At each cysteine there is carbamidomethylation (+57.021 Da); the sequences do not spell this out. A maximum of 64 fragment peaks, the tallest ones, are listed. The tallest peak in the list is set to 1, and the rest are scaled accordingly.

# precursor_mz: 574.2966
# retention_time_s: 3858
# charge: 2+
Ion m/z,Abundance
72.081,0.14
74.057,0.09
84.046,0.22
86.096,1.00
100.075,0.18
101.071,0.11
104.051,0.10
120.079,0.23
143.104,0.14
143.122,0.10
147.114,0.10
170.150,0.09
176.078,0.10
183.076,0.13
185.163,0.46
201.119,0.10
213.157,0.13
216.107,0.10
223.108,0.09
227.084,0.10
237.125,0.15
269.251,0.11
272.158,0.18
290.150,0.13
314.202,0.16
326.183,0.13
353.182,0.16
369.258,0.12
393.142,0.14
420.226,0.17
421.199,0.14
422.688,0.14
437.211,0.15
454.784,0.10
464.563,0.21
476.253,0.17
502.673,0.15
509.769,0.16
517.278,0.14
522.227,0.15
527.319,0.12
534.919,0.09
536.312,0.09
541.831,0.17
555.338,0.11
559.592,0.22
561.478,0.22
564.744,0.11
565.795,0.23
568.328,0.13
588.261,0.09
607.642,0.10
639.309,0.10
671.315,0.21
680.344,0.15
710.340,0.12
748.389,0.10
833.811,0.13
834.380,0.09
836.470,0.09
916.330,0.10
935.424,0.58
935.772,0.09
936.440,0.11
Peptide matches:
1. VLTYSFFDR, probability 0.95
Modified residues: none | Molecular formula: C55H78N12O15 | Precursor error: +6.7 ppm | Neutral mass: 1146.579 Da | Residues the ladder does not order: V1-L2, S5-F6, D8-R9
Assigned peaks: immonium V = 72.081 | immonium L/I = 86.096 | immonium F = 120.079 | a2 = 185.163 | b2 = 213.157 | y2 = 290.150 | b3 = 314.202 | y3 = 437.211 | y5 = 671.315 | y6 = 834.380 | y7 = 935.424

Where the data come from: Taxon: Morus alba. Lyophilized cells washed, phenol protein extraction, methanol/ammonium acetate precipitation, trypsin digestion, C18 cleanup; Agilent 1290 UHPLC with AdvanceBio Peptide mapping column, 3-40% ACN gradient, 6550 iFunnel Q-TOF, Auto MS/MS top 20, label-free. Conditions of this sample: material: suspension culture cells; extract: total protein, phenol extraction, tryptic digest; time: 72 h. Protein cleavage by trypsin. Recorded with CID fragmentation (instrument: 6550 iFunnel Q-TOF LC/MS).